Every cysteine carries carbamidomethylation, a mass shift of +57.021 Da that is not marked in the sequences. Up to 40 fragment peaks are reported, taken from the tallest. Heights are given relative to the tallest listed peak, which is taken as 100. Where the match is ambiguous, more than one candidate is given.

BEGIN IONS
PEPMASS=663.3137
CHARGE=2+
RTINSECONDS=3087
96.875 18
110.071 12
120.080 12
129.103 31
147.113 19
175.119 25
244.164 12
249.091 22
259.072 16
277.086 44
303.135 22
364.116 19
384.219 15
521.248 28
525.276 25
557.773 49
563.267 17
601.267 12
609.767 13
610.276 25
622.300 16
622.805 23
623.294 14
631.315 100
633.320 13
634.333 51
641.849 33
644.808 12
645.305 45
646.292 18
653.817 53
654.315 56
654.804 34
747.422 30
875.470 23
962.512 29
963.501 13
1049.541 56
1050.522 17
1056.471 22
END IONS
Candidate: M[Oxidation]ESSGAIAM[Dioxidation]RPK
ID confidence: 85%
Close rivals: -
Modifications: oxidation on M1 and dioxidation on M9
Molecular formula: C52H92N16O20S2
Precursor error: +1.0 ppm
Bond coverage: 7 of 11
Peak identities: 129.103 -> y1-H2O+ | 147.113 -> y1+ | 244.164 -> y2+ | 249.091 -> a2+ | 259.072 -> b2-H2O+ | 277.086 -> b2+ | 364.116 -> b3+ | 525.276 -> y10++ | 631.315 -> parent-CH4SO++ | 634.333 -> y5+ | 654.315 -> parent-H2O++ | 654.804 -> parent-NH3++ | 747.422 -> y6+ | 875.470 -> y8+ | 962.512 -> y9+ | 1049.541 -> y10+

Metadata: Conditions of this sample: organism: Synechococcus; treatment: cyanophage infection. Digest: trypsin. Which instrument and fragmentation? Q Exactive and HCD.